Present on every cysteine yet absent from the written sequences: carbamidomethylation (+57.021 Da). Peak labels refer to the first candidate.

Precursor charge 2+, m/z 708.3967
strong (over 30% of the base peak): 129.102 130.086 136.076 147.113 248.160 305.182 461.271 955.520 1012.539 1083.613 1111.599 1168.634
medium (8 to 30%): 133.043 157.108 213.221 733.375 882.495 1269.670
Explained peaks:
y1	147.113
y2	248.160
y3	305.182
y5	461.271
b9	955.520
b10	1012.539
b12	1168.634
b13	1269.670
y1-H2O	129.102
y1-NH3	130.086
Interpretation: RPLLATSTDGVGTK (prob. 90%)
Mods: none | Chemical formula: C60H106N18O21 | Error: +0.6 ppm | Intensity explained: 73% | Bonds covered: 5 of 13 | Measured neutral mass: 1414.779 Da

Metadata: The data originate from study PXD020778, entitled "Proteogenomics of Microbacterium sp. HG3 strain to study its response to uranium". The biological source of the sample is Microbacterium sp. Experimental condition: strain: HG3. The protein sample was treated with trypsin for digestion. Which instrument? Q Exactive HF.